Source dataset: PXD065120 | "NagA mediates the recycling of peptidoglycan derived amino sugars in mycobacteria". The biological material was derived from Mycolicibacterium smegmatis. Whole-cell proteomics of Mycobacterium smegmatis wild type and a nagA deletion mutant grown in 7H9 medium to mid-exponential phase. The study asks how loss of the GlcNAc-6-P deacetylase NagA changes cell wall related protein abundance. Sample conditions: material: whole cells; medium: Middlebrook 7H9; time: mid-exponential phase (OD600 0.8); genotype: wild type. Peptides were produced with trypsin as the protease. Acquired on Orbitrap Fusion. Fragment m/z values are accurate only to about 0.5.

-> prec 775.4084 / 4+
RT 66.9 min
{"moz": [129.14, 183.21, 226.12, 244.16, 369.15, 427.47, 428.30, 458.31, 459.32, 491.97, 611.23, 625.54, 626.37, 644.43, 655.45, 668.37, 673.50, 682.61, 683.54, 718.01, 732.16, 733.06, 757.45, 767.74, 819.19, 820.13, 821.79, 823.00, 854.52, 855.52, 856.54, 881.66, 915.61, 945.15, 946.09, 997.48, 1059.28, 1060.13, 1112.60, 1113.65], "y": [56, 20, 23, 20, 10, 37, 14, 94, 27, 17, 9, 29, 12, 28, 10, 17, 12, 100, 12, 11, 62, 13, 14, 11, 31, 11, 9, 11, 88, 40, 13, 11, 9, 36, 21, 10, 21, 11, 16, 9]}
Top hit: RPDLTIATEDHNVPTIDIDKPIADPVSR (prob. 99%)
Mods: none; Calculated monoisotopic mass: 3097.6044 Da; Precursor error: +0.0 ppm; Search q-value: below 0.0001; Protein: 3-isopropylmalate dehydratase large subunit (leuC, A0QUY9); Organism: Mycolicibacterium smegmatis; Measured neutral mass: 3097.604 Da
Marked peaks: 129.14 -> a1 | 226.12 -> a2 | 244.16 -> y2-H2O | 369.15 -> b3 | 458.31 -> y4 | 459.32 -> y4 isotope | 491.97 -> y9++ | 625.54 -> b11++ | 644.43 -> y6 | 668.37 -> b18+++ or a6 | 682.61 -> b12++ | 732.16 -> b13++ | 757.45 -> y7 | 819.19 -> y15++ | 854.52 -> y8 | 855.52 -> y8 isotope | 945.15 -> b17++ | 997.48 -> b9 | 1059.28 -> b19++ | 1112.60 -> b10 | 1113.65 -> b10 isotope